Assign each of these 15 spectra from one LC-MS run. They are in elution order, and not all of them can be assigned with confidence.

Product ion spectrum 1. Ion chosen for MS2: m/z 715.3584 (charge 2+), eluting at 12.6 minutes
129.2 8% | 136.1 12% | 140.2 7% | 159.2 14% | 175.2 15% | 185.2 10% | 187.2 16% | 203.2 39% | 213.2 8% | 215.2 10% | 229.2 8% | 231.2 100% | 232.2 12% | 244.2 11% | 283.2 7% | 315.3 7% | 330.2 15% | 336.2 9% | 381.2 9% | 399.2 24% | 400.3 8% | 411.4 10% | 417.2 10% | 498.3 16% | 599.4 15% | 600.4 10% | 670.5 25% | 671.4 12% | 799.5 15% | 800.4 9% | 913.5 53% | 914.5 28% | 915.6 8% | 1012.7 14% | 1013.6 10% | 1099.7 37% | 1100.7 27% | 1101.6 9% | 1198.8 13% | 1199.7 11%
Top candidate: TEVSVNEATSHVR with an M+1 precursor [99%]
Modified residues: none | Monoisotopic mass: 1427.7005 Da
Peak annotations: y1 (175.2); a2 (203.2); b2-18 (213.2); b2 (231.2); b3 (330.2); b4-18 (399.2); y3 (411.4); b4 (417.2); y4 or b5-18 (498.3); y5 (599.4); y6 (670.5); y6 M+1 (671.4); y7 (799.5); y7 M+1 (800.4); y8 (913.5); y9 (1012.7); y9 M+1 (1013.6); y10 (1099.7); y10 M+1 (1100.7); y11 (1198.8); y11 M+1 (1199.7)

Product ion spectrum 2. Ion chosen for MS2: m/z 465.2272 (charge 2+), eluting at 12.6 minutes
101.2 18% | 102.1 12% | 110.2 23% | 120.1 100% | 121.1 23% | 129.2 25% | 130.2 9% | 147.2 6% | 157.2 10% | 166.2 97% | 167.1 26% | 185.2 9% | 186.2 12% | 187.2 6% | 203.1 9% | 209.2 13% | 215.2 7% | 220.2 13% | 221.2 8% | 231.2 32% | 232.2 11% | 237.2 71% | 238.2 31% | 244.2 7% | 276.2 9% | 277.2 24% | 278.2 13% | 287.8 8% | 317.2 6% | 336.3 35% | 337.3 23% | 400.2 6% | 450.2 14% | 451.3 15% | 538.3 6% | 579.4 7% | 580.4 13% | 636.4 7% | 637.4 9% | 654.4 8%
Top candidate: VHVNEGQF [99%]
Modified residues: none | Monoisotopic mass: 928.4403 Da | Termini: one end was not made by the enzyme
Peak annotations: immonium H (110.2); immonium F (120.1); y1 (166.2); a2 (209.2); b2 (237.2); y2-18 (276.2); y2-17 (277.2); b3 (336.3); b4 (450.2); b5 (579.4); b6 (636.4)

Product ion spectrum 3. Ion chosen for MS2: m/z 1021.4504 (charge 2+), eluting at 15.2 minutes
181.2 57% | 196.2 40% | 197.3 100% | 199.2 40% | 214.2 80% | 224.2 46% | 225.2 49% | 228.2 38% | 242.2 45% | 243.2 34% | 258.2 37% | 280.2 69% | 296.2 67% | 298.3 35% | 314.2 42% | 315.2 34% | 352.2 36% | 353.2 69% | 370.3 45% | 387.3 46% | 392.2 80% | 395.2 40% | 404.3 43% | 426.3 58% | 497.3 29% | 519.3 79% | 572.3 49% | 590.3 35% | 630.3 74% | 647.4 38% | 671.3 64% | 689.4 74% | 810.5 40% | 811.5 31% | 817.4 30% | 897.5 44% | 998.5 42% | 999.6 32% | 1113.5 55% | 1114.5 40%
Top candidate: QLQNTDDIDTSYQDQEK with an M+1 precursor [65%] / QLQN[+0.9840]TDDIDTSYQDQEK [30%]
The 1 Da shift has two readings: isotope or deamidation.
Peak annotations (first sequence): a2 (214.2); b2-18 (224.2); b2-17 (225.2); b2 (242.2); b3-18 (352.2); b3-17 (353.2); b3 (370.3); y3 (404.3); y4 (519.3); y5 (647.4); y11(2+) (671.3); y6 (810.5); y7 (897.5); y8 (998.5); y8 M+1 (999.6); y9 (1113.5); y9 M+1 (1114.5)

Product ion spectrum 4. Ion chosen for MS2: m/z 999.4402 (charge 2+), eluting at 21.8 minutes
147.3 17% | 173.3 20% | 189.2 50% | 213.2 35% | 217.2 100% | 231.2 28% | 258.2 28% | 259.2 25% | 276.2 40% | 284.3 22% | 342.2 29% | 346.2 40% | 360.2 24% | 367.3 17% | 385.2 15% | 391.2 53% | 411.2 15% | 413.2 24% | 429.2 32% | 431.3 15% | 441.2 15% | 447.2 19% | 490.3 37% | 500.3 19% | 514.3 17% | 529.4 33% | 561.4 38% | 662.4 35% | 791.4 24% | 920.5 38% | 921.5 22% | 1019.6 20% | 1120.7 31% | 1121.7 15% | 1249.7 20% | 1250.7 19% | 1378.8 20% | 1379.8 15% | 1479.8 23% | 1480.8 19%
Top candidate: SEETATEETVEETAVDEK with an M+1 precursor [99%]
Modified residues: none | Monoisotopic mass: 1995.8644 Da
Peak annotations: y1 (147.3); a2 (189.2); b2 (217.2); y2-18 (258.2); y2 (276.2); b3 (346.2); y3 (391.2); b4-18 (429.2); b4 (447.2); y4 (490.3); b5-18 (500.3); y5 (561.4); y6 (662.4); y7 (791.4); y8 (920.5); y8 M+1 (921.5); y9 (1019.6); y10 (1120.7); y10 M+1 (1121.7); y11 (1249.7); y11 M+1 (1250.7); y12 (1378.8); y12 M+1 (1379.8); y13 (1479.8); y13 M+1 (1480.8)

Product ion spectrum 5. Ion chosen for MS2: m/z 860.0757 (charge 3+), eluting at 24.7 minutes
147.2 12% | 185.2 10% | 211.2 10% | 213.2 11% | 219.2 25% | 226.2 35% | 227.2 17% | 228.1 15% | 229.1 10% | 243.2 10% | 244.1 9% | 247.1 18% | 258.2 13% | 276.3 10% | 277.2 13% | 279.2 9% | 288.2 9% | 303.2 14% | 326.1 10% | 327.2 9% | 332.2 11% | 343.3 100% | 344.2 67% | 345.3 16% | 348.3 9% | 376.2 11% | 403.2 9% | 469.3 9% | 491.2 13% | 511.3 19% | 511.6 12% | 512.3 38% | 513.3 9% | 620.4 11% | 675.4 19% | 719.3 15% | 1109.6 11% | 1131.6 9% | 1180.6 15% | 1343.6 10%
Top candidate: VQEDSTDKEVVIEEEQVESQEK with an M+1 precursor [90%]
Modified residues: none | Monoisotopic mass: 2576.1977 Da
Peak annotations: y1 (147.2); b2-17 (211.2); y2-18 (258.2); y2 (276.3); y4 (491.2); y5 (620.4); y6 (719.3); b10 (1131.6); b12 (1343.6)

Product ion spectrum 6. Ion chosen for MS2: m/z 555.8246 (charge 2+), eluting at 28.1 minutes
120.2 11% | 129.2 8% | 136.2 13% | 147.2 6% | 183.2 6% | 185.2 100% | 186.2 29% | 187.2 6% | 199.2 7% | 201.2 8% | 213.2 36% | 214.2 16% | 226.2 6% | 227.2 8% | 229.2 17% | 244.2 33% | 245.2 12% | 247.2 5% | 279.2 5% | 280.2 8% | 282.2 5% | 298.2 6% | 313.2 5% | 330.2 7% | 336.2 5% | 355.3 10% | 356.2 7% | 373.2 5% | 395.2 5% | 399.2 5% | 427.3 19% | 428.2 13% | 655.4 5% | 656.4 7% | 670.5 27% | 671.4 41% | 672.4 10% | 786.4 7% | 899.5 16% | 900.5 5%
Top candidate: IVLDPSLEPK [99%]
Modified residues: none | Monoisotopic mass: 1109.6332 Da
Peak annotations: y1-18 (129.2); y1 (147.2); a2 (185.2); b2 (213.2); y2-18 (226.2); y2-17 (227.2); y2 (244.2); a3 (298.2); y3-18 (355.3); y3 (373.2); y6 (670.5)

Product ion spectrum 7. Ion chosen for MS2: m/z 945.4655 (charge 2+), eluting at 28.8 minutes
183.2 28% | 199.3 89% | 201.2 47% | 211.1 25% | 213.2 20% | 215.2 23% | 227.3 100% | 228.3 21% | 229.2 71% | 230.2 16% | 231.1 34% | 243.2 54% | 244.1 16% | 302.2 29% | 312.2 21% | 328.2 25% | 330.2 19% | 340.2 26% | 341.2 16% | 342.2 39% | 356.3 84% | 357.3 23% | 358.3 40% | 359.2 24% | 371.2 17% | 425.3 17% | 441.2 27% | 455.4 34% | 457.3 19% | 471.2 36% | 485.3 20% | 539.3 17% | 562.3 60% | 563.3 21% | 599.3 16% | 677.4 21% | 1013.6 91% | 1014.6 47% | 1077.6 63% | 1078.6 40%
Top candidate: ILEVEVEPGM[+15.9949]VDGQETK with an M+1 precursor [90%]
Modified residues: oxidation on M10 | Monoisotopic mass: 1887.9136 Da
Peak annotations: a2 (199.3); b2 (227.3); y2-17 (231.1); a3 (328.2); b3 (356.3); b3 M+1 (357.3); b4 (455.4); y10(2+) (539.3); y5 (562.3); y5 M+1 (563.3); y6 (677.4); y10 (1077.6); y10 M+1 (1078.6)

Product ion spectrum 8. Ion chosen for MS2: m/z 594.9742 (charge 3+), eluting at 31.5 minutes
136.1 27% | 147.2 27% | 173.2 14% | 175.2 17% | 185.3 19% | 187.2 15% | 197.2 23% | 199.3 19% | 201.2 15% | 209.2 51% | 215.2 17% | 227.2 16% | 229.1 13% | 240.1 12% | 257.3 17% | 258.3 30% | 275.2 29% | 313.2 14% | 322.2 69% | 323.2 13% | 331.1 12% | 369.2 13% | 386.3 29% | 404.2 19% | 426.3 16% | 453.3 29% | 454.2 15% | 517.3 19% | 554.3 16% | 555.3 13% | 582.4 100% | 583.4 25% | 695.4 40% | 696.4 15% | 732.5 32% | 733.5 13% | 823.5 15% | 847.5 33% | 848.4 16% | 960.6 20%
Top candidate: AHIMEIQLN[+0.9840]GGTIEQK [90%]
Modified residues: deamidation on N9 | Monoisotopic mass: 1781.8982 Da
Peak annotations: y1 (147.2); b2 (209.2); b4(2+) (227.2); y2-18 (257.3); y2-17 (258.3); y2 (275.2); b3 (322.2); y3-18 (386.3); y3 (404.2); b4 (453.3); y4 (517.3); a5 (554.3); b5 (582.4); b6 (695.4); b6 M+1 (696.4); y7 (732.5); y7 M+1 (733.5); b7 (823.5); y8 (847.5); y8 M+1 (848.4); y9 (960.6)

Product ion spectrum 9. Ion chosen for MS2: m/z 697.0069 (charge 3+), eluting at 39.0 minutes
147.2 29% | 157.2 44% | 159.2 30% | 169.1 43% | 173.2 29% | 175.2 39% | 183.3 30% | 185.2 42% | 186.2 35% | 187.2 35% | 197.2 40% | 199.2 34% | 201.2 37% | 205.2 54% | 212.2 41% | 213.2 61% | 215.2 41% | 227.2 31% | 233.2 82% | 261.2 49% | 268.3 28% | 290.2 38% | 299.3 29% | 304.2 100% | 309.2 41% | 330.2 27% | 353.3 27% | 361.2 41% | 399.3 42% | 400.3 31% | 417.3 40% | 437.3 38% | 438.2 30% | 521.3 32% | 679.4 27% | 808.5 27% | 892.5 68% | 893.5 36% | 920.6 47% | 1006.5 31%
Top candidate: FLSLTPPNPDNPNEDYVR with an M+1 precursor [90%]
Modified residues: none | Monoisotopic mass: 2086.9960 Da
Peak annotations: y1-18 (157.2); y1 (175.2); a2 (233.2); b2 (261.2); b3-18 or b6(2+) (330.2); y3 (437.3); y7 (892.5); y7 M+1 (893.5); y8 (1006.5)

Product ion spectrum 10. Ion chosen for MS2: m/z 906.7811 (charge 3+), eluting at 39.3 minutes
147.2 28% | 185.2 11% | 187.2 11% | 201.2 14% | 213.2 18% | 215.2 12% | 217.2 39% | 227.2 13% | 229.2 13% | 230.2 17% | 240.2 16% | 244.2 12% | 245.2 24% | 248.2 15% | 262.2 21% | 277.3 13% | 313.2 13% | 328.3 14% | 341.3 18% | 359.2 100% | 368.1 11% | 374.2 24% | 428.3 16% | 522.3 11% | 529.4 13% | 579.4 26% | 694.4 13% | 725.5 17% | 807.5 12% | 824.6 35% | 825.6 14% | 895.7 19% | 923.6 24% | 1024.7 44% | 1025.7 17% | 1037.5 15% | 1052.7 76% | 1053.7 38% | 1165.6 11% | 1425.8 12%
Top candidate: TASLRPVVVEPFEQQDDIDGYPDK [99%]
Modified residues: none | Monoisotopic mass: 2717.3184 Da | Termini: one end was not made by the enzyme
Peak annotations: y1 (147.2); b4(2+) (187.2); y2-18 (244.2); y2-17 (245.2); y2 (262.2); y3-18 (341.3); y3 (359.2); y4 (522.3); b5 (529.4); y5 (579.4); y6 (694.4); b7 (725.5); y7 (807.5); b8 (824.6); b8 M+1 (825.6); a9 (895.7); b9 (923.6); a10 (1024.7); y9 (1037.5); b10 (1052.7); b10 M+1 (1053.7); y10 (1165.6); b13 (1425.8)

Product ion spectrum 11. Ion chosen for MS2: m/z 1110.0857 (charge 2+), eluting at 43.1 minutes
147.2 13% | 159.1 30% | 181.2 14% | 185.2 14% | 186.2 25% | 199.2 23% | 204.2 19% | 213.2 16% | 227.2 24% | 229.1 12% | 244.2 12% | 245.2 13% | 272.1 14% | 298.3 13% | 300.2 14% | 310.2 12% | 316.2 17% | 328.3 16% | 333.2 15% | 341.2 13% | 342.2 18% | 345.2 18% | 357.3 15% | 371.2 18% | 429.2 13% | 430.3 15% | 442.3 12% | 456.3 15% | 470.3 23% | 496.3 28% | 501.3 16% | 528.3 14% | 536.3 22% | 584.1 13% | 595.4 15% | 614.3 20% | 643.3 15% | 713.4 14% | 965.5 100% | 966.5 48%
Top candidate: GKEDALVTLNLVPGSEVYGEK with an M+1 precursor [99%]
Modified residues: none | Monoisotopic mass: 2217.1529 Da
Peak annotations: y1 (147.2); b2 (186.2); b3-17 (298.3); y3-17 (316.2); y3 (333.2); b4 (430.3); y4 (496.3); b5 (501.3); y5 (595.4); b6 (614.3); b7 (713.4); y9 (965.5); y9 M+1 (966.5)

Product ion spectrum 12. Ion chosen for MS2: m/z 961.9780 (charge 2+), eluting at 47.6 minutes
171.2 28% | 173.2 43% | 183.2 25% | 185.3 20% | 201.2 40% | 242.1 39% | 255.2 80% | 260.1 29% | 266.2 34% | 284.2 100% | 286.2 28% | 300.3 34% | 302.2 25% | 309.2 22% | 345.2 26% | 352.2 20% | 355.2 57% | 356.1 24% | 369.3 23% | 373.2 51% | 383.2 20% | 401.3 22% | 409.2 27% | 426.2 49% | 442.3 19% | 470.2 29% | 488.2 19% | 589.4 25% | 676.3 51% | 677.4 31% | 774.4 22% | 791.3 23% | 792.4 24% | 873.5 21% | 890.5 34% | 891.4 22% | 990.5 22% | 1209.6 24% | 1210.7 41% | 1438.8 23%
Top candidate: ISTAIDLGYVVDSYGNHV [99%]
Modified residues: none | Monoisotopic mass: 1921.9422 Da | Termini: one end was not made by the enzyme
Peak annotations: a2 (173.2); b2-18 (183.2); b2 (201.2); y2 (255.2); b3-18 (284.2); b3 (302.2); a4 (345.2); y3-17 (352.2); b4-18 (355.2); y3 (369.3); b4 (373.2); y4-17 (409.2); y4 (426.2); y5 (589.4); y6 (676.3); y7-17 (774.4); y7 (791.3); y8-17 (873.5); y8 (890.5); y8 M+1 (891.4); y11 (1209.6)

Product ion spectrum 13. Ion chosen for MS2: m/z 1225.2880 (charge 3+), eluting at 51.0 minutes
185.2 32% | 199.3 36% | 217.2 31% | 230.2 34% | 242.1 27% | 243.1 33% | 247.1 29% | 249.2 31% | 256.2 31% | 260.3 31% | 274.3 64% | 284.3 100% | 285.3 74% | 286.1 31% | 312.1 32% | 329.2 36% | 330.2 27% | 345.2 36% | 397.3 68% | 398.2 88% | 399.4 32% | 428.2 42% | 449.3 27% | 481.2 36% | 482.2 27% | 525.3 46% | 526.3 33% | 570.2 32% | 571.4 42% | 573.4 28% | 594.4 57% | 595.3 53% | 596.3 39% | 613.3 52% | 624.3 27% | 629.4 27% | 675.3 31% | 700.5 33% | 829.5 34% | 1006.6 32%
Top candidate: VVDNPVYLSDLGAALTGADAQELQQVLEEM[+15.9949]DILK [60%]
Peak annotations: b2 (199.3); y2-18 (242.1); y2 (260.3); b4 (428.2); b5 (525.3); b6 (624.3); y8 (1006.6)

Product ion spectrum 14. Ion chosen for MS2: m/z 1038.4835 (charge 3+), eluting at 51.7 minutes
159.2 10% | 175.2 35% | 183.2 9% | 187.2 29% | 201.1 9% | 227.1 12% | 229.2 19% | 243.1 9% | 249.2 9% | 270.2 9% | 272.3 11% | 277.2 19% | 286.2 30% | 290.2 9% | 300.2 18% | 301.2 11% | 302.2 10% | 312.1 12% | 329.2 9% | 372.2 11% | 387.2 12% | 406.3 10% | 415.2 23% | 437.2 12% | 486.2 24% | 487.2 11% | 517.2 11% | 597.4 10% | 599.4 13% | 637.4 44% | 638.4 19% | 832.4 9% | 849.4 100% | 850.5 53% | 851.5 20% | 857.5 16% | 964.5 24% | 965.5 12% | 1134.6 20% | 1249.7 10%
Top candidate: DAVEAIEEFIANGEVFEDGLDPDSLFDR with an M+1 precursor [95%]
Modified residues: none | Monoisotopic mass: 3111.4197 Da
Peak annotations: a2 (159.2); y1 (175.2); b2 (187.2); b3 (286.2); y2 (290.2); b6(2+) (300.2); a4 (387.2); b4 (415.2); y3 (437.2); b5 (486.2); b6 (599.4); y5 (637.4); y5 M+1 (638.4); y7-17 (832.4); y7 (849.4); y7 M+1 (850.5); b8 (857.5); y8 (964.5); y8 M+1 (965.5); y10 (1134.6); y11 (1249.7)

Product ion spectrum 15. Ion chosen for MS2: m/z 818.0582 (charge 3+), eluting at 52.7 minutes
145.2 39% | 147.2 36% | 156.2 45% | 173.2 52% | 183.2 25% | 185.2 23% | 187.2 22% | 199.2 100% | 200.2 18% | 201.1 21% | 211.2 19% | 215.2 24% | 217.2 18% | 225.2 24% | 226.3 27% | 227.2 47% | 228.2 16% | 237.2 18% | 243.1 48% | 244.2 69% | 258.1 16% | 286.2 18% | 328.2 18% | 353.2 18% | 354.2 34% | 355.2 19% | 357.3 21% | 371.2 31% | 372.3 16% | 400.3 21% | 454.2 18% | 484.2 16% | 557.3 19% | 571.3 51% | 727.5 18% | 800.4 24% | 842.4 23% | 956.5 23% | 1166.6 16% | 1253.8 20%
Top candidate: LITYFDHFESMLNNGVSIQSH [99%]
Modified residues: none | Monoisotopic mass: 2451.1529 Da | Termini: one end was not made by the enzyme
Peak annotations: y1 (156.2); a2 (199.2); y2-18 (225.2); b2 (227.2); y2 (243.1); y5(2+) (286.2); b3 (328.2); y3-18 (353.2); y3-17 (354.2); y3 (371.2); y4 (484.2); y5 (571.3); y7 (727.5); b9 (1166.6); b10 (1253.8)

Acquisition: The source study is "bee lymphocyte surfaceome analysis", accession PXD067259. The material is from Apis mellifera. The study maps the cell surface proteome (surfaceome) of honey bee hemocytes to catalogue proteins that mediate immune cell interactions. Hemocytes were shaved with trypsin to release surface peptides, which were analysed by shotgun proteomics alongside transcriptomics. Hemolymph hemocytes pelleted, washed with EDTA-DPBS or EDTA-ABC, cell-surface shaving with trypsin 1 h at 37°C, supernatant further digested 16 h, Omix tip cleanup; nano LC (uPAC column) on Orbitrap Exploris 240, 60 min DDA shotgun. Sample conditions: material: hemocytes; extract: cell-surface tryptic shaving peptides. Digestion protease: trypsin. Precursors were fragmented using HCD; instrument: Orbitrap Exploris 240. MS2 resolution: low (0.5 m/z tolerance).